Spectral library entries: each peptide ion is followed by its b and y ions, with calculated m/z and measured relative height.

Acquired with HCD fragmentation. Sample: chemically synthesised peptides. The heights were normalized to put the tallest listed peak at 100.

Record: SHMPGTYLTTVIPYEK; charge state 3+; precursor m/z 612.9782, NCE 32
* {147.113, 6} y1
* {225.098, 33} b2
* {227.099, 1} b4++
* {268.639, 1} y4++
* {276.155, 10} y2
* {306.134, 1} b6++
* {325.181, 1} y5++
* {356.139, 34} b3
* {387.666, 4} b7++
* {439.219, 6} y3
* {444.208, 4} b8++
* {494.731, 3} b9++
* {510.213, 2} b5
* {536.271, 100} y4
* {611.261, 11} b6
* {649.356, 33} y5
* {741.398, 5} y13++
* {748.424, 16} y6
* {774.324, 34} b7
* {849.472, 19} y7
* {887.408, 8} b8
* {950.519, 20} y8
* {988.456, 1} b9
* {1063.603, 1} y9
* {1089.503, 2} b10
* {1188.572, 1} b11

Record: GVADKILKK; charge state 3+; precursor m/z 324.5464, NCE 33
* {147.113, 100} y1
* {157.097, 45} b2
* {275.208, 76} y2
* {315.239, 10} y5++
* {372.753, 5} y6++
* {388.292, 50} y3
* {408.271, 6} y7++
* {501.376, 42} y4
* {629.471, 11} y5
* {744.498, 5} y6

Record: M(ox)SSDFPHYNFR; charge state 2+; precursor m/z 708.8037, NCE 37
* {175.119, 18} y1
* {235.075, 22} b2
* {322.187, 5} y2
* {368.680, 26} y5++
* {417.206, 18} y6++
* {436.230, 16} y3
* {437.134, 13} b4
* {599.294, 36} y4
* {736.353, 21} y5
* {833.405, 100} y6
* {980.474, 32} y7
* {1095.501, 12} y8
* {1182.533, 13} y9

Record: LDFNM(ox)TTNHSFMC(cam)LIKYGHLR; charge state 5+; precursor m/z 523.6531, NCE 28
* {175.119, 15} y1
* {229.118, 73} b2
* {241.645, 5} y4++
* {288.203, 8} y2
* {323.177, 9} y5++
* {376.187, 8} b3
* {387.218, 41} y9+++
* {387.224, 41} y6++
* {425.262, 12} y3
* {443.767, 26} y7++
* {482.283, 30} y4
* {500.309, 15} y8++
* {508.932, 6} y12+++
* {554.618, 8} y13+++
* {580.324, 77} y9++
* {592.633, 13} y14+++
* {626.315, 40} y15+++
* {645.347, 62} y5
* {645.844, 15} y10++
* {659.998, 61} y16+++
* {709.010, 89} y17+++
* {719.378, 23} y11++
* {747.024, 100} y18+++
* {762.894, 19} y12++
* {773.442, 26} y6
* {886.526, 9} y7

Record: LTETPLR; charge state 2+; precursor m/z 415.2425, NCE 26
* {175.119, 14} y1
* {215.139, 37} b2
* {385.256, 21} y3
* {486.303, 30} y4
* {615.346, 100} y5
* {716.394, 58} y6

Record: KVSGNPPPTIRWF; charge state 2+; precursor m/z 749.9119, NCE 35
* {166.086, 2} y1
* {228.171, 7} b2
* {315.203, 4} b3
* {352.166, 1} y2
* {372.224, 6} b4
* {410.229, 5} y6++
* {458.756, 19} y7++
* {486.267, 9} b5
* {507.282, 17} y8++
* {508.267, 6} y3
* {574.333, 2} b11++
* {583.320, 7} b6
* {621.351, 4} y4
* {680.373, 1} b7
* {722.398, 4} y5
* {819.451, 23} y6
* {916.504, 46} y7
* {991.557, 1} b10
* {1013.557, 100} y8
* {1127.600, 6} y9
* {1184.621, 9} y10
* {1271.653, 28} y11
* {1370.722, 5} y12

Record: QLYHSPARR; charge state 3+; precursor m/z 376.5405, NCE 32
* {175.119, 100} y1
* {250.159, 24} y4++
* {293.675, 69} y5++
* {362.204, 65} y6++
* {443.736, 71} y7++
* {499.310, 41} y4
* {500.278, 15} y8++
* {586.342, 27} y5

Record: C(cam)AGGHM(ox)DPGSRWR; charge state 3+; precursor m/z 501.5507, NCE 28
* {175.119, 2} y1
* {232.075, 3} b2
* {289.096, 1} b3
* {379.706, 100} y6++
* {483.177, 1} b5
* {510.738, 1} y8++
* {579.267, 3} y9++
* {607.778, 2} y10++
* {636.289, 17} y11++
* {671.807, 3} y12++
* {745.239, 18} b7
* {758.406, 4} y6

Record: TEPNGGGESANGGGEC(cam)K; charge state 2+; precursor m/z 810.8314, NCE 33
* {147.113, 2} y1
* {231.098, 7} b2
* {307.143, 9} y2
* {436.186, 1} y3
* {493.208, 4} y4
* {550.229, 4} y5
* {590.238, 1} y13++
* {607.250, 11} y6
* {647.260, 2} y14++
* {695.786, 100} y15++
* {721.293, 10} y7
* {792.331, 8} y8
* {879.362, 16} y9
* {1008.405, 4} y10
* {1065.427, 7} y11
* {1122.448, 7} y12
* {1179.469, 18} y13
* {1293.512, 8} y14
* {1390.565, 7} y15

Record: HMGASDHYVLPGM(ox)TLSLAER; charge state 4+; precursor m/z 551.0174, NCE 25
* {175.119, 5} y1
* {244.645, 1} y4++
* {269.107, 3} b2
* {344.703, 2} y6++
* {368.645, 2} b7++
* {375.199, 14} y3
* {450.177, 5} b8++
* {471.541, 12} b13+++
* {488.283, 22} y4
* {497.255, 1} y9++
* {499.711, 14} b9++
* {505.224, 14} b14+++
* {545.782, 2} y10++
* {556.253, 34} b10++
* {571.929, 2} b16+++
* {575.315, 100} y5
* {633.290, 43} b12++
* {633.303, 43} b18+++
* {688.399, 12} y6
* {706.808, 18} b13++
* {736.283, 2} b7
* {757.332, 23} b14++
* {789.446, 11} y7
* {998.415, 5} b9
* {1111.499, 15} b10

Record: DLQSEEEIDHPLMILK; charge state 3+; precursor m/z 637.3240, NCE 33
* {147.113, 68} y1
* {187.144, 3} y3++
* {229.118, 93} b2
* {260.197, 66} y2
* {357.177, 22} b3
* {357.733, 7} y6++
* {373.281, 22} y3
* {426.262, 15} y7++
* {444.209, 6} b4
* {483.776, 12} y8++
* {504.321, 15} y4
* {540.318, 25} y9++
* {604.839, 24} y10++
* {617.405, 6} y5
* {647.283, 4} b11++
* {669.360, 40} y11++
* {703.825, 3} b12++
* {714.458, 81} y6
* {733.882, 25} y12++
* {777.398, 100} y13++
* {831.337, 2} b7
* {841.427, 15} y14++
* {851.517, 32} y7
* {966.544, 36} y8
* {1079.628, 17} y9
* {1208.671, 11} y10
* {1293.559, 6} b11
* {1337.713, 8} y11
* {1406.643, 5} b12
* {1466.756, 3} y12

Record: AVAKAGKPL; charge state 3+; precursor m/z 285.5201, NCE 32
* {132.102, 1} y1
* {171.113, 9} b2
* {229.155, 100} y2
* {242.150, 2} b3
* {307.205, 9} y6++
* {342.724, 3} y7++
* {357.250, 6} y3
* {370.245, 3} b4
* {414.271, 5} y4
* {485.308, 20} y5
* {613.403, 5} y6
* {684.440, 1} y7

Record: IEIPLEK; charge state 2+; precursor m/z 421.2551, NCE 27
* {147.113, 6} y1
* {243.134, 96} b2
* {243.650, 2} y4++
* {276.155, 15} y2
* {300.192, 2} y5++
* {356.218, 5} b3
* {389.239, 6} y3
* {453.271, 6} b4
* {486.292, 100} y4
* {599.376, 74} y5
* {728.419, 41} y6

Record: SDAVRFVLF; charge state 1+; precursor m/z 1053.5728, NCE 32
* {274.103, 12} b3
* {529.273, 9} b5
* {775.410, 10} b7
* {780.477, 8} y6
* {851.514, 100} y7
* {888.494, 15} b8